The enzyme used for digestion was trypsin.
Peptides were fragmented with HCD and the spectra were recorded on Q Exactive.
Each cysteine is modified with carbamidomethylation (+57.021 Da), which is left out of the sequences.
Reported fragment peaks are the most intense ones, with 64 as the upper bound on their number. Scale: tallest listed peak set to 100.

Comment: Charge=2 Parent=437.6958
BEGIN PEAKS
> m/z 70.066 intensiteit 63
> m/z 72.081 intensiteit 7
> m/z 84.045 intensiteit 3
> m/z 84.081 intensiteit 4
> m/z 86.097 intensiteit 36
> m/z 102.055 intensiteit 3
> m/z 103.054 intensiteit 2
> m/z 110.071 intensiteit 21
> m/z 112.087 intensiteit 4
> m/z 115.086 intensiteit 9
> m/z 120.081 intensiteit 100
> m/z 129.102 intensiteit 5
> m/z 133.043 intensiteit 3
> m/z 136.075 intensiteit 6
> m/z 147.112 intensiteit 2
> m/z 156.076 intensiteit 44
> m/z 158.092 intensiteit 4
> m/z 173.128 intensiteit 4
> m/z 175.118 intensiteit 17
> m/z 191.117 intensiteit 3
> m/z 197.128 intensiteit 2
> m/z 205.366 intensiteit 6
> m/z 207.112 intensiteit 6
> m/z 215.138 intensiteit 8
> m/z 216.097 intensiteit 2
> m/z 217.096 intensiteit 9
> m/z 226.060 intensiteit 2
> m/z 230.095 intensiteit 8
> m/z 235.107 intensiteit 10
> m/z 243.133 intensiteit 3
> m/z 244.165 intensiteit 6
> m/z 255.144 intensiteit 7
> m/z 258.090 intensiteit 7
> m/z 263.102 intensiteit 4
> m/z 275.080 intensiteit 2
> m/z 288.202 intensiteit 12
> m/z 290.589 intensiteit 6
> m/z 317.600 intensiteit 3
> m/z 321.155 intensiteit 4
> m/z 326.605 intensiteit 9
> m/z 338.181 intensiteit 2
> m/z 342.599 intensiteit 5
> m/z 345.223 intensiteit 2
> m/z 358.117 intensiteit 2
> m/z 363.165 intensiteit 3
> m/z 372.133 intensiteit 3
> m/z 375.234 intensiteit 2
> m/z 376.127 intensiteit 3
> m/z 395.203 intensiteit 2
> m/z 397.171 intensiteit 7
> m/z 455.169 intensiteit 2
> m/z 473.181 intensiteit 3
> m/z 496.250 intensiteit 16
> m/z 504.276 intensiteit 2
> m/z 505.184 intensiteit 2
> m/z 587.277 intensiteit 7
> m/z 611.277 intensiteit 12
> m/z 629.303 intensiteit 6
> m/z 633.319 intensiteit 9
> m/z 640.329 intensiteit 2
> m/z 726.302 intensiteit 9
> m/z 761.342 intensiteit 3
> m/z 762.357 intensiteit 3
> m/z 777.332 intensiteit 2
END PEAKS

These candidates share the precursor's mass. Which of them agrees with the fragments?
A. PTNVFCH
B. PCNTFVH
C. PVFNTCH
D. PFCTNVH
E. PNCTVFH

Option B, PCNTFVH. b and y ions matched in the spectrum: 2 for A, 6 for B, 3 for C, 3 for D and 4 for E.

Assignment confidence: 85%
Next best: FDDGTYR with an M+1 precursor [10%]
Annotated peaks (top candidate):
70.066	P immonium
72.081	V immonium
110.071	H immonium
120.081	F immonium
133.043	C(cam) immonium
156.076	y1
216.097	internal NT
230.095	a2
255.144	y2
258.090	b2
275.080	internal CN
358.117	internal CNT-H2O
363.165	internal NTF
372.133	b3
376.127	internal CNT
455.169	b4-H2O
473.181	b4
777.332	y6